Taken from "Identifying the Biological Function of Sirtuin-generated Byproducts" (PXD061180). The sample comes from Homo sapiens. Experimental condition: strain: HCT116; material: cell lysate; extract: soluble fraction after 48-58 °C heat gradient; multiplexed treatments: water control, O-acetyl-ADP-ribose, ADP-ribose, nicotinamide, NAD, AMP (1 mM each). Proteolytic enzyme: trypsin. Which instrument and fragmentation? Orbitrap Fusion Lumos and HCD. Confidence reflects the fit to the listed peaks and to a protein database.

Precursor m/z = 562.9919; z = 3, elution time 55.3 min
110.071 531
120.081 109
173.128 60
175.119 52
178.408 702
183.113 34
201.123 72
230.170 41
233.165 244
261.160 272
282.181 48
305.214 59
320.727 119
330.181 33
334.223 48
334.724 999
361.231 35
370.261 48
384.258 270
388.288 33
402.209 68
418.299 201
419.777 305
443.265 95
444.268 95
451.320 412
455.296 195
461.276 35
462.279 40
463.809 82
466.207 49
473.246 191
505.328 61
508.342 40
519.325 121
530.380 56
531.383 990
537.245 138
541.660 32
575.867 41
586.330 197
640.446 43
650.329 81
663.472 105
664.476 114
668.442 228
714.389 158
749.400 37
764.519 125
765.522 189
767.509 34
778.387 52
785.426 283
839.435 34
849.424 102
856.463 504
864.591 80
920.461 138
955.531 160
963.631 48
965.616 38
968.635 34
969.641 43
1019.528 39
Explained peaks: imm H 110.071, y1 175.119, tag ion 305.214, b3++ 334.724, b4++ 384.258, y4-CH4SO 402.209, b1 418.299, b5++ 419.777, b6++ 455.296, y4 466.207, y5-CH4SO 473.246, b7++ 519.325, b2 531.383, y5 537.245, precursor-CH4SO+++ 541.660, b8++ 575.867, y6-CH4SO 586.330, a3 640.446, y6 650.329, b3 668.442, y7-CH4SO 714.389, b4 767.509, y7 778.387, y8-CH4SO 785.426, y8 849.424, y9-CH4SO 856.463, y9 920.461, y10-CH4SO 955.531, y10 1019.528
Peptide call: [TMTpro]-LLHVAAQIASGM[Oxidation]R
Conf.: almost certain
Alternative assignments: n/a
Chemical formula: C67[13C]7H128N20[15N]2O20S
Bond coverage: 10 of 12
Source protein: Epithelial discoidin domain-containing receptor 1 (DDR1, Q08345)
Species: Homo sapiens
Cleavage: one end was not made by the enzyme
Order not shown by the fragments: S10-M12